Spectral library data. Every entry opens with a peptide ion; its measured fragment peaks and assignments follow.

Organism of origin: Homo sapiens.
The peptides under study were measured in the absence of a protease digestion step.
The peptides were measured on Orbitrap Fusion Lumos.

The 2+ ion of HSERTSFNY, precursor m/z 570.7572
- 1140.51 100 precursor
- 1003.45 39 y8
- 959.44 29 b8
- 1122.50 28
- 110.07 15 Imm-H
- 845.39 10 b7
- 977.45 9
- 916.42 9 y7
- 960.42 9
- 817.40 6 a7
- 481.22 6
- 941.41 5
- 1013.44 5
- 1095.49 5
- 136.08 5 Imm-Y
- 129.10 4
- 480.71 4
- 931.44 4 a8
- 225.10 4 b2
- 698.32 3 b6
- 562.75 3
- 1105.47 3
- 182.08 3 y1
- 120.08 2 Imm-F
- 296.13 2 y2
- 787.38 2 y6
- 986.43 2 y8-NH3
- 279.10 2 y2-NH3
- 1293.75 2
- 822.38 1
- 1077.48 1
- 823.36 1
- 985.44 1 y8-H2O
- 827.38 1 b7-H2O
- 840.39 1
- 562.25 1
Reliability: confident, 99%

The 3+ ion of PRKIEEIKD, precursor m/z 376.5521
- 753.43 100 b6
- 129.10 92
- 838.52 61 a7
- 1127.64 61 precursor
- 467.35 39 a4
- 1012.62 33
- 866.51 28 b7
- 134.05 24 y1
- 382.26 24 b3
- 262.14 22 y2
- 725.43 21 a6
- 495.34 18 b4
- 624.38 16 b5
- 178.15 15
- 477.33 14 b4-H2O
- 578.38 14
- 254.16 13 b2
- 1109.61 12
- 533.36 12
- 820.51 10
- 596.39 10 a5
- 368.21 9 b6-H2O^2+
- 450.32 8
- 312.70 6 b5^2+
- 486.26 6 y4-H2O
- 104.07 6
- 122.08 6
- 271.19 5
- 707.42 5
- 633.31 5 y5
- 110.07 5
- 242.19 5
- 245.11 5 y2-NH3
- 370.88 5 precursor-NH3^3+
- 615.30 5 y5-H2O
- 215.14 4
- 735.42 4 b6-H2O
- 191.63 4 b3^2+
- 259.09 4
- 136.08 4
- 197.13 4
- 195.11 4
- 729.45 3
- 385.73 3
- 147.11 3
- 120.08 3
- 769.46 3
- 102.06 3 Imm-E
- 116.03 3 y1-H2O
- 274.03 3
- 504.27 3 y4
- 493.29 3
- 241.08 3
- 290.19 3
- 411.25 3
- 243.13 3
- 353.21 3
- 606.38 3 b5-H2O
- 497.81 2 b8^2+
- 424.75 2 b7-H2O^2+
- 359.22 2
- 204.98 2
- 304.68 2
- 185.10 2
Reliability: confident, 99%

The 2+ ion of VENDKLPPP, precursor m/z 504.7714
- 1007.58 100
- 310.18 22 y3
- 1007.68 17
- 796.42 14 b7
- 213.12 12 y2
- 129.10 12
- 699.37 10 b6
- 894.50 9
- 201.12 9 a2
- 229.12 7 b2
- 681.36 6 b6-H2O
- 727.38 6
- 178.15 5
- 768.43 5 a7
- 748.49 5
- 667.34 5
- 780.43 5 y7
- 719.35 4
- 683.34 4
- 766.41 4
- 828.42 4
- 136.08 4
- 656.34 4
- 851.43 3
- 471.26 3 int(NDKL)
- 543.25 3
- 790.39 3
- 823.56 3
- 496.25 3
- 494.24 3
- 182.08 3
- 260.20 2
- 697.35 2
- 876.59 2
- 283.13 2
- 568.31 2
- 568.27 2 b5-H2O
- 635.41 2
- 131.08 2
- 173.09 2
- 688.37 2
- 157.13 2
- 317.15 2
- 909.47 2 y8
- 746.38 2
- 110.07 2
- 120.08 2
- 244.09 1
- 582.29 1
- 600.30 1
- 116.07 1 y1
- 226.16 1
- 679.35 1
- 848.50 1
- 342.17 1
- 832.38 1
- 200.14 1
- 634.41 1
- 219.13 1
- 1179.70 1
- 438.75 1
- 719.30 1
- 678.39 1
- 496.28 1
Reliability: confident, 99%

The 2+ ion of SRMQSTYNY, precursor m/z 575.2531
- 1149.60 100
- 854.39 32 b7
- 969.42 29
- 136.08 27 Imm-Y
- 691.32 26 b6
- 968.43 21 b8
- 1130.64 18
- 826.39 12 a7
- 673.31 11 b6-H2O
- 1033.54 10
- 129.10 9
- 182.08 9 y1
- 279.10 8 y2-NH3
- 503.24 7 b4
- 1131.53 7
- 296.12 7 y2
- 178.15 6
- 1149.55 5
- 590.27 5 b5
- 1002.53 5
- 940.43 5 a8
- 116.07 4
- 278.11 4 y2-H2O
- 685.36 4
- 262.07 3
- 120.08 3
- 663.33 3 a6
- 165.05 3
- 820.42 3
- 566.79 2
- 1283.52 2
- 328.15 2
- 922.51 2
- 951.40 2 b8-NH3
- 1142.79 2
- 237.09 2
- 231.10 2
- 110.07 2
- 396.16 2
- 810.36 2
- 647.30 2
- 499.23 2
- 626.38 2
- 905.48 2
- 460.26 2
- 261.09 2
- 557.25 2
- 442.16 2 y3-NH3
- 104.07 1
- 553.29 1
- 632.17 1
- 557.27 1
- 465.23 1
- 474.24 1
- 467.20 1
- 418.69 1 b7-H2O^2+
- 459.19 1 y3
- 380.15 1
- 283.18 1
- 836.38 1 b7-H2O
- 453.22 1
- 690.84 1
- 690.70 1
- 725.43 1
Reliability: confident, 99%